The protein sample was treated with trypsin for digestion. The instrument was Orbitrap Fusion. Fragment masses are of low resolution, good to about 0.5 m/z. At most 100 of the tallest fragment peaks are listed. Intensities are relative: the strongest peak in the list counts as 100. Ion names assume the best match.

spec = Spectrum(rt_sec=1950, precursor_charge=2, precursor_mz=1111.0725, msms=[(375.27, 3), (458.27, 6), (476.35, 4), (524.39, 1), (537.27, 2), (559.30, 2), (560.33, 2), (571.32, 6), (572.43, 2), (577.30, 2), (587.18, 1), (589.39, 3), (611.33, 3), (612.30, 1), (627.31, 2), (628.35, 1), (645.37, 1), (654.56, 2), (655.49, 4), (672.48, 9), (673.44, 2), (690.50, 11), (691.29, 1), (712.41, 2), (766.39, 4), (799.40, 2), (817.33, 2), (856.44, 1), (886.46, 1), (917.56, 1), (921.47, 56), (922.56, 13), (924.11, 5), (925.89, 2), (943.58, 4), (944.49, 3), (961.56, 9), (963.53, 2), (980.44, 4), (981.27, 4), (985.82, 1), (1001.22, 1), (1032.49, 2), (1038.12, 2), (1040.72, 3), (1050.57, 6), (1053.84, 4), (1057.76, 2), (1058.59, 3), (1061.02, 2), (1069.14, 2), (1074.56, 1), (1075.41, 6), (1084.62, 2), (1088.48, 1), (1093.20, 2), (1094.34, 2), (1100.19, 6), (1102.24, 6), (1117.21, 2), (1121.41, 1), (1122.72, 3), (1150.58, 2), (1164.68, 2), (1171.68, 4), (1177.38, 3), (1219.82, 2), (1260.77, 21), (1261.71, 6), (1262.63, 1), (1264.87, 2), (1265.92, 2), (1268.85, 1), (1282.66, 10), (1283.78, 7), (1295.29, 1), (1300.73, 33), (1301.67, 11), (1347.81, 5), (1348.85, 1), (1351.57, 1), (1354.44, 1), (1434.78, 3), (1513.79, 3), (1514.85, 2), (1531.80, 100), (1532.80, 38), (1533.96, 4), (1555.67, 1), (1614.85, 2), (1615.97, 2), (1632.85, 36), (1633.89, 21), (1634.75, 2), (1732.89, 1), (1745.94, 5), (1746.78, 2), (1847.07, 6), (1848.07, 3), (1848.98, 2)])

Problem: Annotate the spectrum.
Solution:
- 537.27: y4+
- 921.47: y8+
- 1050.57: y9+ +E
- 1260.77: y11+ +PL
- 1347.81: y12+ +S
- 1434.78: y13+ +S
- 1531.80: y14+ +P
- 766.39: y14++
- 1632.85: y15+ +T
- 1745.94: y16+ +I
- 1847.07: y17+ +T
- 924.11: y17++
- 375.27: b3+ +NFI
- 476.35: b4+ +T
- 589.39: b5+ +I
- 690.50: b6+ +T
- 961.56: b9+ +PSS
- 1058.59: b10+ +P
- 1171.68: b11+ +L
- 1300.73: b12+ +E
- 1513.79: y14-H2O+
- 1614.85: y15-H2O+
- 458.27: b4-H2O+
- 571.32: b5-H2O+
- 672.48: b6-H2O+
- 943.58: b9-H2O+
- 1040.72: b10-H2O+
- 1282.66: b12-H2O+
- 1102.24: p-H2O++
- 922.56: y8+ isotope
- 1261.71: y11+ isotope
- 1301.67: b12+ isotope
- 1348.85: y12+ isotope
- 1532.80: y14+ isotope
- 1615.97: y15-H2O+ isotope
- 1633.89: y15+ isotope
- 1746.78: y16+ isotope

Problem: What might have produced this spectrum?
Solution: NFITITPSSPLEPGTEYQVK
Probability correct: 99%